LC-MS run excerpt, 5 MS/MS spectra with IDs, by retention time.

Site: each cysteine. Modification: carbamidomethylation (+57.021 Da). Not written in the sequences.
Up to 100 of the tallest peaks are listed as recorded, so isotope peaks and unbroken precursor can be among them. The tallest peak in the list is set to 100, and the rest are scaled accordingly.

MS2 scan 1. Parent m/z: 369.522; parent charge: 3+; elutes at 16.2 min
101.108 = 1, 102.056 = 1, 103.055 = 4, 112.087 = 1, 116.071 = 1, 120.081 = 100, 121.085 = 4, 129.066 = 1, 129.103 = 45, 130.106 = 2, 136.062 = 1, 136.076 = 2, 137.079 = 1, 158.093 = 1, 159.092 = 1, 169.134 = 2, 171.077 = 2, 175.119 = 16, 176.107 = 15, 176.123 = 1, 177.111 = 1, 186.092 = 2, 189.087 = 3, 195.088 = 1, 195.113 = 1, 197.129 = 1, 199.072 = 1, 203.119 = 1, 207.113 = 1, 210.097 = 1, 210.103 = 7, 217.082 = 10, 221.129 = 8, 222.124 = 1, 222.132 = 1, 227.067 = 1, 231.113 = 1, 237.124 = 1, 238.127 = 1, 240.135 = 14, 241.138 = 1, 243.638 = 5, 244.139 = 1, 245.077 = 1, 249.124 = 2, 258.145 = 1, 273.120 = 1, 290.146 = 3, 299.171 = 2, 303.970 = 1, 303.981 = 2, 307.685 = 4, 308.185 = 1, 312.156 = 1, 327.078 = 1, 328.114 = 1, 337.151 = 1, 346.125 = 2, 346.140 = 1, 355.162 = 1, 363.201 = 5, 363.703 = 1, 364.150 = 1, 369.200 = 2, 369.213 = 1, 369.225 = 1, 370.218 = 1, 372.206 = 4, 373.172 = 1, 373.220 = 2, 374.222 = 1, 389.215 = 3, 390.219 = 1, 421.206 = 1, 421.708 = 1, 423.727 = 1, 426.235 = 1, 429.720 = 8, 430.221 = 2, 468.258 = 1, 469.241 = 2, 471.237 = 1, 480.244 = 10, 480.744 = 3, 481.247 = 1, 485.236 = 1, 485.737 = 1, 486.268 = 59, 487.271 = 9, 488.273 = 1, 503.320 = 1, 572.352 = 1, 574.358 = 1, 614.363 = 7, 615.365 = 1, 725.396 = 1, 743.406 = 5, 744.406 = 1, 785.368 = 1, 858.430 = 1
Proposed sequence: FTDEKPVDR (very strong, 99%)
Bonds covered: 8 of 8; Residues whose order the peaks leave open: none
Assignments: 101.108 Imm-K, 102.056 Imm-E, 112.087 Imm-R-NH3, 120.081 Imm-F, 121.085 Imm-F iso1, 158.093 y1-NH3, 169.134 internal PV-CO, 175.119 y1, 176.123 y1 iso1, 189.087 internal TD-CO, 195.113 y3(2+), 197.129 internal PV, 199.072 internal TD-H2O, 217.082 internal TD, 221.129 a2, 222.132 a2 iso1, 227.067 internal DE-H2O, 231.113 b2-H2O, 240.135 internal EK-H2O, 241.138 internal EK-H2O iso1, 243.638 y4(2+), 244.139 y4(2+) iso1, 245.077 internal DE, 249.124 b2, 258.145 internal EK, 273.120 y2-NH3, 290.146 y2, 299.171 y5-NH3(2+), 307.685 y5(2+), 308.185 y5(2+) iso1, 312.156 internal PVD, 328.114 internal TDE-H2O, 346.125 internal TDE, 346.140 b3-H2O, 355.162 internal DEK-H2O, 363.201 y6-H2O(2+), 363.703 y6-H2O(2+) iso1, 364.150 b3, 372.206 y6(2+), 373.172 internal DEK, 389.215 y3, 390.219 y3 iso1, 421.206 y7-NH3(2+), 421.708 y7-NH3(2+) iso1, 429.720 y7(2+), 430.221 y7(2+) iso1, 468.258 y4-H2O, 469.241 y4-NH3, 471.237 y8-H2O(2+), 480.244 y8(2+), 480.744 y8(2+) iso1, 481.247 y8(2+) iso2, 486.268 y4, 487.271 y4 iso1, 488.273 y4 iso2, 614.363 y5, 615.365 y5 iso1, 725.396 y6-H2O, 743.406 y6, 744.406 y6 iso1, 858.430 y7

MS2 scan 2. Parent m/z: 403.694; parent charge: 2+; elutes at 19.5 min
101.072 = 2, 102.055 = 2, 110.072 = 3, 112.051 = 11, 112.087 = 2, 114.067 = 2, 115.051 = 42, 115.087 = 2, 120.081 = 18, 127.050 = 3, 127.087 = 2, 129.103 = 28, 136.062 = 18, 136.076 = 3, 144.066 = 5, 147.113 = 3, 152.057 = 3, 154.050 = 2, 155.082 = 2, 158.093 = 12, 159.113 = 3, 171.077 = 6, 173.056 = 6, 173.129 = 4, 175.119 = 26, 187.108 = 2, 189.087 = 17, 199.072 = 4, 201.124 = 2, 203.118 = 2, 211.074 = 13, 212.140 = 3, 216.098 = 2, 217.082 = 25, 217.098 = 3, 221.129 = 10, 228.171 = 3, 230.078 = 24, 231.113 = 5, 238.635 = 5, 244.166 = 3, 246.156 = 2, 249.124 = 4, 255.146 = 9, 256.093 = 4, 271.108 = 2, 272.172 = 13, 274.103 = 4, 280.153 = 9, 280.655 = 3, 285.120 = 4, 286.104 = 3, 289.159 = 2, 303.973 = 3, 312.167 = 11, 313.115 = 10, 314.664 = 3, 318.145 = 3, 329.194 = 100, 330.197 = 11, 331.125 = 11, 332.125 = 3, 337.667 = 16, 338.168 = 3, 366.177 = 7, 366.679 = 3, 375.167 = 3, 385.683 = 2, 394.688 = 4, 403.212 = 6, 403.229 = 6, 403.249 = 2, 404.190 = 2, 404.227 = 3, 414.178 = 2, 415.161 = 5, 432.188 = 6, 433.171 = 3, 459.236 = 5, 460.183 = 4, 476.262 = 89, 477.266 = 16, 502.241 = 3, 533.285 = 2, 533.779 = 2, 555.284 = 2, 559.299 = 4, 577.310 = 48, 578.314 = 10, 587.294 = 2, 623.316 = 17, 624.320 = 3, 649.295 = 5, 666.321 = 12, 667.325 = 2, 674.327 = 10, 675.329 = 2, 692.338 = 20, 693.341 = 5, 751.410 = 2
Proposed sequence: GGDTFGPR (very strong, 99%)
Bonds covered: 6 of 7; Residues whose order the peaks leave open: none
Assignments: 112.087 Imm-R-NH3, 115.051 b2, 120.081 Imm-F, 127.087 internal GP-CO, 155.082 internal GP, 158.093 y1-NH3, 173.056 internal GD, 175.119 y1, 189.087 internal DT-CO, 199.072 internal DT-H2O, 217.082 internal DT, 221.129 internal TF-CO, 230.078 b3, 231.113 internal TF-H2O, 238.635 y4(2+), 249.124 internal TF, 255.146 y2-NH3, 256.093 internal GDT-H2O, 272.172 y2, 274.103 internal GDT, 280.153 y5-H2O(2+), 280.655 y5-H2O(2+) iso1, 289.159 y5(2+), 312.167 y3-NH3, 313.115 b4-H2O, 329.194 y3, 330.197 y3 iso1, 331.125 b4, 337.667 y6-H2O(2+), 338.168 y6-H2O(2+) iso1, 366.177 y7-H2O(2+), 366.679 y7-H2O(2+) iso1, 394.688 p-H2O(2+), 459.236 y4-NH3, 460.183 b5-H2O, 476.262 y4, 477.266 y4 iso1, 559.299 y5-H2O, 577.310 y5, 578.314 y5 iso1, 674.327 y6-H2O, 675.329 y6-H2O iso1, 692.338 y6, 693.341 y6 iso1

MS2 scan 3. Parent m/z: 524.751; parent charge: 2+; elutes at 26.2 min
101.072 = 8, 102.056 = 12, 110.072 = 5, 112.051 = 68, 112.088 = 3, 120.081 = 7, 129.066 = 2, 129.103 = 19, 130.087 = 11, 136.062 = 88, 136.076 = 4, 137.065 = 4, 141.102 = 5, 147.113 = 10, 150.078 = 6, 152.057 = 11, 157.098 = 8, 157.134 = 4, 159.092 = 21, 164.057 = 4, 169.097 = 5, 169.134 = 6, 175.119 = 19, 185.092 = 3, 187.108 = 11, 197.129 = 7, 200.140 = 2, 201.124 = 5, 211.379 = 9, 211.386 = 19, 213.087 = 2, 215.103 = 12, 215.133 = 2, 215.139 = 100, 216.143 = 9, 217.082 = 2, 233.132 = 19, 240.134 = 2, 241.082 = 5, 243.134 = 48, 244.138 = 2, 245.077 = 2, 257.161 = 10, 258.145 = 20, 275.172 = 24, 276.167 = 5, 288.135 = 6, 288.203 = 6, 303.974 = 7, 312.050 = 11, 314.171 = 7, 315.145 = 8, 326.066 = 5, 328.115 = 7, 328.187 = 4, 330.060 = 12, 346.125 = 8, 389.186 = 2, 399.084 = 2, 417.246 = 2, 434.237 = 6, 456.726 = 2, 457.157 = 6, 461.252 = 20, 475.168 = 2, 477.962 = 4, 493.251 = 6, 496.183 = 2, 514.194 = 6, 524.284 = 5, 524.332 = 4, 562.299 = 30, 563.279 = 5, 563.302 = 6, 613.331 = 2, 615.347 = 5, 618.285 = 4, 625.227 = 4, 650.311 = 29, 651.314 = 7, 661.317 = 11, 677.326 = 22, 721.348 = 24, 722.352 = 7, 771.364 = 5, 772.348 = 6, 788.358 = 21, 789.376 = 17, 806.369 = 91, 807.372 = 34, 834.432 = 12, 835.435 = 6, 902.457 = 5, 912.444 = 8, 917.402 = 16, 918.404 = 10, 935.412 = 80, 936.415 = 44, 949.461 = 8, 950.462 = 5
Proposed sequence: IEEDTWQK (very strong, 99%)
Bonds covered: 7 of 7; Residues whose order the peaks leave open: none
Assignments: 101.072 Imm-Q, 102.056 Imm-E, 129.103 y1-H2O, 130.087 y1-NH3, 147.113 y1, 159.092 Imm-W, 215.139 a2, 216.143 a2 iso1, 217.082 internal DT, 243.134 b2, 244.138 b2 iso1, 245.077 internal ED, 257.161 y2-H2O, 258.145 y2-NH3, 275.172 y2, 288.135 internal TW, 315.145 internal WQ, 328.115 internal EDT-H2O, 346.125 internal EDT, 461.252 y3, 475.168 internal EEDT, 562.299 y4, 563.302 y4 iso1, 677.326 y5, 788.358 y6-H2O, 806.369 y6, 807.372 y6 iso1, 917.402 y7-H2O, 918.404 y7-H2O iso1, 935.412 y7, 936.415 y7 iso1

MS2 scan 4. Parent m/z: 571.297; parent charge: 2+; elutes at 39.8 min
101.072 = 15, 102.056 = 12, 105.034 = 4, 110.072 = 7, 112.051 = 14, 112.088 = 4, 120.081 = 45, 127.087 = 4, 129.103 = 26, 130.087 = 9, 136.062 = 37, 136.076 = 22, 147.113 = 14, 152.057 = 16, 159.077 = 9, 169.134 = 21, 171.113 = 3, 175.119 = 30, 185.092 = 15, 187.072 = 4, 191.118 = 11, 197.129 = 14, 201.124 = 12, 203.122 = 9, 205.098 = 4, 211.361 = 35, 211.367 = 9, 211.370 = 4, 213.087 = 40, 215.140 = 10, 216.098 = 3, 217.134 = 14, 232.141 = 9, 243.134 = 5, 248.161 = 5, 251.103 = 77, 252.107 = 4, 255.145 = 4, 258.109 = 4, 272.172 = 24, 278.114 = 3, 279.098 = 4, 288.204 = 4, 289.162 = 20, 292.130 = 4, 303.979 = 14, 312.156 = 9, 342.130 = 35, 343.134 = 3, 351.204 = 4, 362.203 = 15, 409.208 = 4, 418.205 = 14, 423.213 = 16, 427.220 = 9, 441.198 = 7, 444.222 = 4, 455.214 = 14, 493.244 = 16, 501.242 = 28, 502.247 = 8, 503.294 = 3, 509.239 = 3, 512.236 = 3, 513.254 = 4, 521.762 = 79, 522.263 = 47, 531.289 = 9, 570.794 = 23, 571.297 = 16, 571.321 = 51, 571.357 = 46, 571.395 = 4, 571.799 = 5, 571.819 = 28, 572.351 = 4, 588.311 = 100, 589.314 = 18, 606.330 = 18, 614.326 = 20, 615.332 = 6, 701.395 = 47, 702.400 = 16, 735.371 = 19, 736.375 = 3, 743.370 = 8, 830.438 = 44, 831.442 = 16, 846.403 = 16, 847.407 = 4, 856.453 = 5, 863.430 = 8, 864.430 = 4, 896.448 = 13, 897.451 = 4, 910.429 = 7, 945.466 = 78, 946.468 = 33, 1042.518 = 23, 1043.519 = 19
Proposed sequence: VPDELGLENR (very strong, 99%)
Bonds covered: 9 of 9; Residues whose order the peaks leave open: none
Assignments: 102.056 Imm-E, 112.088 Imm-R-NH3, 169.134 a2, 175.119 y1, 197.129 b2, 289.162 y2, 312.156 b3, 342.130 internal PDE, 343.134 internal PDE iso1, 351.204 y6(2+), 418.205 y3, 441.198 b4, 455.214 internal PDEL, 512.236 internal PDELG, 513.254 y9-NH3(2+), 521.762 y9(2+), 522.263 y9(2+) iso1, 531.289 y4, 571.297 p(2+), 588.311 y5, 589.314 y5 iso1, 701.395 y6, 702.400 y6 iso1, 830.438 y7, 831.442 y7 iso1, 945.466 y8, 946.468 y8 iso1, 1042.518 y9, 1043.519 y9 iso1
Looks chimeric with: DYQELMNTK/2 at m/z 571.26, with 147.113 y1, 248.161 y2, 279.098 b2, 362.203 y3, 493.244 y4, 606.330 y5, 735.371 y6, 863.430 y7

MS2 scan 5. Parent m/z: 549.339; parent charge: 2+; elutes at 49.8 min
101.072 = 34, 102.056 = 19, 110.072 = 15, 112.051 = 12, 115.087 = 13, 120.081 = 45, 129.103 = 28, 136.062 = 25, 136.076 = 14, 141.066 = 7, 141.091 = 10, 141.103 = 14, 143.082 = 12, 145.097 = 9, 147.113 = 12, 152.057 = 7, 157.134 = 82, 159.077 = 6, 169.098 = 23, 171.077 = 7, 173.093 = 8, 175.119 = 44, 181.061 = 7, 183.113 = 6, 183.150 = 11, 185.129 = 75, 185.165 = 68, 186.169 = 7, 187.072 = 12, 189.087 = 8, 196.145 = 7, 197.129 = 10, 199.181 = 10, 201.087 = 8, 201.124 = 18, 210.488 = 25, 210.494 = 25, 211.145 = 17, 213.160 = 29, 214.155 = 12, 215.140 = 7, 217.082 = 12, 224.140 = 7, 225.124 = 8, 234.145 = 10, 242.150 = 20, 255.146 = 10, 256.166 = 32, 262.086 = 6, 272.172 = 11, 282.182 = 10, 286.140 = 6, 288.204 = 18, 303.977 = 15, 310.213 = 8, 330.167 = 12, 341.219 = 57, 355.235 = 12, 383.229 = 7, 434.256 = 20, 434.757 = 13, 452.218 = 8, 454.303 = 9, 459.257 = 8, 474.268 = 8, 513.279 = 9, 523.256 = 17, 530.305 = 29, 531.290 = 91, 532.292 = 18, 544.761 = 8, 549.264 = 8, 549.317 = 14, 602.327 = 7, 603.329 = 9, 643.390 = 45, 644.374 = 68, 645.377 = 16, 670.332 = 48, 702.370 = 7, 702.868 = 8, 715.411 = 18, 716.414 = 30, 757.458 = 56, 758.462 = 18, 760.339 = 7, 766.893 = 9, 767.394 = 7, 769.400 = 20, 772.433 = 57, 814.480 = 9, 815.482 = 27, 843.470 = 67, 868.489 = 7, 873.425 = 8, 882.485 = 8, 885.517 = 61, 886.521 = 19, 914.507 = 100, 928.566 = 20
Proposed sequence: VIQLLGTTPR (very strong, 99%)
Bonds covered: 7 of 9; Residues whose order the peaks leave open: V1-I2
Assignments: 101.072 Imm-Q, 175.119 y1, 185.165 a2, 186.169 a2 iso1, 213.160 b2, 255.146 y2-NH3, 272.172 y2, 341.219 b3, 355.235 internal IQL, 434.256 y8-H2O(2+), 434.757 y8-H2O(2+) iso1, 454.303 b4, 474.268 y4, 513.279 y5-H2O, 531.290 y5, 532.292 y5 iso1, 644.374 y6, 645.377 y6 iso1, 757.458 y7, 758.462 y7 iso1, 868.489 y8-NH3, 885.517 y8, 886.521 y8 iso1
Looks chimeric with: ALAAELNQLR/2 at m/z 549.82, with 185.129 b2, 256.166 b3, 288.204 y2, 530.305 y4, 643.390 y5, 772.433 y6, 843.470 y7, 914.507 y8

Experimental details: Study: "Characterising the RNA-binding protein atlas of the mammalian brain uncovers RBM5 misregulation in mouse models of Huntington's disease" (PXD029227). Species sampled: Mus musculus. The study develops brain-pCLAP, a UV cross-linking and oligo(dT) pull-down workflow that identifies RNA-binding proteins and their RNA-binding regions in mouse brain. In these runs, one hemisphere of each wild-type mouse brain was UV cross-linked and the other was left un-cross-linked as background control. Four mice were used. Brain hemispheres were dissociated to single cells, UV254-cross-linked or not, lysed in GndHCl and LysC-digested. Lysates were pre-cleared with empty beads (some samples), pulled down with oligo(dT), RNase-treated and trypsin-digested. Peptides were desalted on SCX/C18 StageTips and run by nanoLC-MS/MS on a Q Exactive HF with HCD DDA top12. Sample conditions: material: brain hemisphere dissociated cells; genotype: wild type (R6/2 littermate); treatment: UV cross-linked (254 nm); extract: oligo(dT) pull-down of RNA-bound peptides; method: Q Exactive HF, C18 nanoLC, DDA. Proteins were subjected to digestion with trypsin. Acquired with HCD fragmentation.